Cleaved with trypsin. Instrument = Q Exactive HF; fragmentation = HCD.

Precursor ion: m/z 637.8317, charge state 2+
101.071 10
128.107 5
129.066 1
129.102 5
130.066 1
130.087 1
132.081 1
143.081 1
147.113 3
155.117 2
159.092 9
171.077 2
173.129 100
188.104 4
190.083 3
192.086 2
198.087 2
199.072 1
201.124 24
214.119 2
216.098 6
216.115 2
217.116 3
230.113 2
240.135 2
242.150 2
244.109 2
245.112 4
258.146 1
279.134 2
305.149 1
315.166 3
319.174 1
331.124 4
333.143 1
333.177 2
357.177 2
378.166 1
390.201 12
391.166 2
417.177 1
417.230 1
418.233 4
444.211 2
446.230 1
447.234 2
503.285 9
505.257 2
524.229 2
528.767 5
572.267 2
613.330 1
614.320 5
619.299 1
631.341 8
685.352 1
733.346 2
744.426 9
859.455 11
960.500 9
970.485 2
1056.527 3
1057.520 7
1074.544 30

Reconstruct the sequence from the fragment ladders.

Neutral precursor mass: 1273.649 Da, from m/z 637.8317 at charge 2+.

y ions, from the C-terminus, starting at water plus a proton (19.018):
y1 147.113: +128.095 = K
y 333.177: +186.064 = perhaps W, or A + D, or E + G (order unknown)
y 390.201: +57.024 = G
y 503.285: +113.084 = L/I
y 631.341: +128.056 = Q
y 744.426: +113.085 = L/I
y 859.455: +115.029 = D
y 960.500: +101.045 = T
y 1074.544: +114.044 = N
The last y ion falls 200.11 short of MH+, which corresponds to perhaps L/I + S, or T + V (order unknown)

Here is the b series, read from the N-terminus and starting from a proton (1.007):
b2 201.124: +200.117 = perhaps L/I + S, or T + V (order unknown)
b3 315.166: +114.042 = N

Sequence with mass gaps: [200.117 Da]NTDLQLG[186.064 Da]K. Leu and Ile weigh the same, so both are written L.

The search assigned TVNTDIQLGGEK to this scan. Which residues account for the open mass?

200.117 Da is TV, whose residues add up to 200.116.
186.064 Da is GE, whose residues add up to 186.064.
The peptide's calculated mass is 1273.651 Da.

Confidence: very high
Peak annotations: 101.071 = imm(Q); 129.102 = y1-H2O; 130.087 = y1-NH3; 147.113 = y1; 173.129 = a2; 188.104 = int(NT-CO); 198.087 = int(NT-H2O); 201.124 = b2; 214.119 = int(VN); 216.098 = int(NT); 242.150 = int(IQ); 258.146 = y2-H2O; 315.166 = b3; 331.124 = int(NTD); 333.177 = y3; 357.177 = int(DIQ); 390.201 = y4; 444.211 = int(NTDI); 503.285 = y5; 528.767 = y10-H2O²⁺; 613.330 = y6-H2O; 614.320 = y6-NH3; 631.341 = y6; 744.426 = y7; 859.455 = y8; 960.500 = y9; 1056.527 = y10-H2O; 1057.520 = y10-NH3; 1074.544 = y10